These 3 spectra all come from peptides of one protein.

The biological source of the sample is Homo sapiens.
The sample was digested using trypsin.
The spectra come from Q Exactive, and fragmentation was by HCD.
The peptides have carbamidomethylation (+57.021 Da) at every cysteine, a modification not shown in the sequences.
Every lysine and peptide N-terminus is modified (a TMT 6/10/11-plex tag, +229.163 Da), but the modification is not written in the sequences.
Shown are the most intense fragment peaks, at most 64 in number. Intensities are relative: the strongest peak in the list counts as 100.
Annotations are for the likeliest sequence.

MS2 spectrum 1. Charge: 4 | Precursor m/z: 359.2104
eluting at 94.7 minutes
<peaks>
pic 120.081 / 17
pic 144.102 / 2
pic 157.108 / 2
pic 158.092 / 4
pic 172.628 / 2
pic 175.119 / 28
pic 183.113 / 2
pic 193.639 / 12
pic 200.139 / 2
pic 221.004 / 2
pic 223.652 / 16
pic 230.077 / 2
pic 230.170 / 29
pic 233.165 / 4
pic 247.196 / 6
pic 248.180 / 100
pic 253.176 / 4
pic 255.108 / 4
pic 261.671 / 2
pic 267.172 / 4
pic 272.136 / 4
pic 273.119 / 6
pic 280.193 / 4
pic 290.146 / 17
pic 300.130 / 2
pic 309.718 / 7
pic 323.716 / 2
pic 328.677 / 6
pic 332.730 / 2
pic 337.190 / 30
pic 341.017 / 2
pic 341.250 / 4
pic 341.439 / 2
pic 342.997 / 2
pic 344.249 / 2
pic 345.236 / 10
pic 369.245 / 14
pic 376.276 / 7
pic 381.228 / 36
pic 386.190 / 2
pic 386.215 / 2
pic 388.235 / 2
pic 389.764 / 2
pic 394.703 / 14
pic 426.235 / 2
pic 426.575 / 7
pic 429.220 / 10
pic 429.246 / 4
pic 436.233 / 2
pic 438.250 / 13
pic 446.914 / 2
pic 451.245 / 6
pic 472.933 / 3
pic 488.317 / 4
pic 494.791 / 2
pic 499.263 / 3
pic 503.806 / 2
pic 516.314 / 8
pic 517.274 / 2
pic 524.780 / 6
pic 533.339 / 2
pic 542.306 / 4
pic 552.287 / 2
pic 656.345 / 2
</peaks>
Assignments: 120.081 = F immonium, 157.108 = y1-H2O, 158.092 = y1-NH3, 175.119 = y1, 193.639 = b1++, 230.077 = int(DN), 230.170 = intact tag, 267.172 = b2++, 272.136 = y2-H2O, 273.119 = y2-NH3, 290.146 = y2, 323.716 = b3++, 328.677 = y5-NH3++, 337.190 = y5++, 381.228 = b4++, 386.190 = y6-NH3++, 394.703 = y6++, 429.220 = y3-NH3, 429.246 = b5-H2O++, 438.250 = b5++, 451.245 = y7++, 494.791 = b6++, 499.263 = int(DNLR), 516.314 = b2-NH3, 524.780 = y8++, 533.339 = b2, 542.306 = y4-NH3, 656.345 = y5-NH3
Peptide matches:
- RFIDNLRDR [99%]

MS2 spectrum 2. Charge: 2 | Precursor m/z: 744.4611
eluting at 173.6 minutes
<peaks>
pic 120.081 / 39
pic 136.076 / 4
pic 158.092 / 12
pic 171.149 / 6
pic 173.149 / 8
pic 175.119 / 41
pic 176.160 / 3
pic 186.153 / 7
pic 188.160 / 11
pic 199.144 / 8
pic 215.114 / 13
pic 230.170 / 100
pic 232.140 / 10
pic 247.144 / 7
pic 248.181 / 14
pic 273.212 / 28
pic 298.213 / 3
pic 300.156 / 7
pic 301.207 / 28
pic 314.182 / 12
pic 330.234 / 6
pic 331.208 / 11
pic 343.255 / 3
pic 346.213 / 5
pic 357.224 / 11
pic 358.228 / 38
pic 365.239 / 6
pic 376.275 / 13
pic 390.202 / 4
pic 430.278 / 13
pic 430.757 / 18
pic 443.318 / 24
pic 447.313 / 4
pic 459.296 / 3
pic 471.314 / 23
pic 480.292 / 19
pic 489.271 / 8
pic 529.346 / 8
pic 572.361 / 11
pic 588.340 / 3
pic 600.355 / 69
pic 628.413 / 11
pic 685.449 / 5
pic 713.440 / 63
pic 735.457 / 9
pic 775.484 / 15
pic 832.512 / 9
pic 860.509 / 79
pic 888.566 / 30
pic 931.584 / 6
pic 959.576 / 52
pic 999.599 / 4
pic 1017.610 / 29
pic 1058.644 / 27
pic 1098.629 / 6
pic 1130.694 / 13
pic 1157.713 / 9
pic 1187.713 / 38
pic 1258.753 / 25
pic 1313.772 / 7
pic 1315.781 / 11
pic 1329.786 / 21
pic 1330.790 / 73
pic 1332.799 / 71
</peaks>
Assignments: 120.081 = F immonium, 158.092 = y1-NH3, 171.149 = int(VV-CO), 175.119 = y1, 199.144 = int(VV), 215.114 = y2-NH3, 230.170 = intact tag, 232.140 = y2, 247.144 = int(FV), 273.212 = a1, 298.213 = int(VVV), 300.156 = int(GIE), 301.207 = b1, 314.182 = y3-NH3, 330.234 = a2, 331.208 = y3, 346.213 = int(FVV), 358.228 = b2, 390.202 = int(EIF), 430.278 = y4, 443.318 = a3, 459.296 = int(IFVV), 471.314 = b3, 489.271 = int(EIFV), 529.346 = y5, 572.361 = a4, 600.355 = b4, 628.413 = y6, 685.449 = a5, 713.440 = b5, 735.457 = prec-H2O++, 775.484 = y7, 832.512 = a6, 860.509 = b6, 888.566 = y8, 931.584 = a7, 959.576 = b7, 999.599 = y9-H2O, 1017.610 = y9, 1058.644 = b8, 1130.694 = y10, 1157.713 = b9, 1187.713 = y11
Peptide matches:
- AGIEIFVVVVGR [99%]

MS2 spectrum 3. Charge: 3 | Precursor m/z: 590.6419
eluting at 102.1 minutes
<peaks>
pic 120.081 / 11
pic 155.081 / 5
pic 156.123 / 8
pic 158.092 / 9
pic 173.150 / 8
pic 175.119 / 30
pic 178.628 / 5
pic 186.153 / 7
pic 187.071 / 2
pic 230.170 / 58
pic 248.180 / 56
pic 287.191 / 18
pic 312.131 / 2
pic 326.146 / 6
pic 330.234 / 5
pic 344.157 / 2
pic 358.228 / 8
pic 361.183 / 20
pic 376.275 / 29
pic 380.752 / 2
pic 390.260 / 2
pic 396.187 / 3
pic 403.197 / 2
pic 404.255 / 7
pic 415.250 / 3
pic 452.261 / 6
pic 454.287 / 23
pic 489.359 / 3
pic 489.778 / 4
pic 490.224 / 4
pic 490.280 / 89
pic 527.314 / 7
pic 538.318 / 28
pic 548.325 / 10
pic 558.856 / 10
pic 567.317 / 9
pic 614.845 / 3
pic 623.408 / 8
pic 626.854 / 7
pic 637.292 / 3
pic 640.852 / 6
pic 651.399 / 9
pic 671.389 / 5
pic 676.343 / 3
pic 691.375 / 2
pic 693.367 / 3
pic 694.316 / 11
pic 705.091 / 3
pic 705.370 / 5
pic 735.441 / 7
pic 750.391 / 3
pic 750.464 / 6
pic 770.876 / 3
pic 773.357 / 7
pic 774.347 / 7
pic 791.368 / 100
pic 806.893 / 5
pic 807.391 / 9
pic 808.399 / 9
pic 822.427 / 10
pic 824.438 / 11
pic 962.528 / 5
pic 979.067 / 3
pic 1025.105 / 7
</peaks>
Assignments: 120.081 = F immonium, 155.081 = int(PG), 158.092 = y1-NH3, 175.119 = y1, 187.071 = int(EG), 230.170 = intact tag, 287.191 = b1, 344.157 = y3-NH3, 361.183 = y3, 396.187 = y7++, 404.255 = b6++, 490.224 = y4, 490.280 = b8++, 538.318 = b4, 567.317 = b10++, 623.408 = a5, 637.292 = y5, 640.852 = b11++, 651.399 = b5, 694.316 = y6, 705.370 = b12++, 773.357 = y7-H2O, 774.347 = y7-NH3, 791.368 = y7, 962.528 = b8-NH3
Peptide matches:
- GPPGLRGDPGFEGER [99%]

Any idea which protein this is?
Collagen alpha-1(VI) chain (COL6A1, P12109).

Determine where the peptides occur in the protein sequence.
RFIDNLRDR (68-76), GPPGLRGDPGFEGER (257-271), AGIEIFVVVVGR (965-976).

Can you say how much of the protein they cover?
Coverage = 36/1028 residues = 4%.